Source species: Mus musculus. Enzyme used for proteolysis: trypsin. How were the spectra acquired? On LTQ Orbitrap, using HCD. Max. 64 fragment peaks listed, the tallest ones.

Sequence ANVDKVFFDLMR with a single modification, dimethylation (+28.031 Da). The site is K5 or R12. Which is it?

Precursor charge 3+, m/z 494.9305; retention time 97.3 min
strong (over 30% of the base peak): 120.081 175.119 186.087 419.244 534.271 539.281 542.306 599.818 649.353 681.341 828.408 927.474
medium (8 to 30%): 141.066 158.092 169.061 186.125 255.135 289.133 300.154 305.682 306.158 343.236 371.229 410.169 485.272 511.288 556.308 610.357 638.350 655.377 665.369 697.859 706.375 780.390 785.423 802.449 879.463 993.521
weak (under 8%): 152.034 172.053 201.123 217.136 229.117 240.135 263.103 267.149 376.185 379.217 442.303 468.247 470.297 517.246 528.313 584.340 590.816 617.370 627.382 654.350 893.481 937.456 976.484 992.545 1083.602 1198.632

The modification is on K5: ANVDK(me2)VFFDLMR. y3 at 419.244, y4 at 534.271 and y5 at 681.341 can be matched with the modification on K5, but not with it on R12.

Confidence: high
Assigned peaks:
ion	m/z
y3	419.244
imm F	120.081
y4	534.271
y5	681.341
y8^2+	542.306
y6	828.408
y1	175.119
y10^2+	649.353
b5-NH3	539.281
b2	186.087
y9^2+	599.818
y7	927.474
b6-NH3	638.350
b5	556.308
y11^2+	706.375
b2-NH3	169.061
int VDK(me2)	371.229
b6	655.377
y2	306.158
y2-NH3	289.133
a2	158.092
b7-NH3	785.423
y11-NH3^2+	697.859
int NVDK(me2)	485.272
b7	802.449
int FFD	410.169
int VDK(me2)V	470.297
a6	627.382
int FD	263.103
b3-H2O	267.149
a5	528.313
int DL	229.117
int FDL	376.185
y9	1198.632
y4-NH3	517.246
int DL-CO	201.123
y8	1083.602
y9-H2O^2+	590.816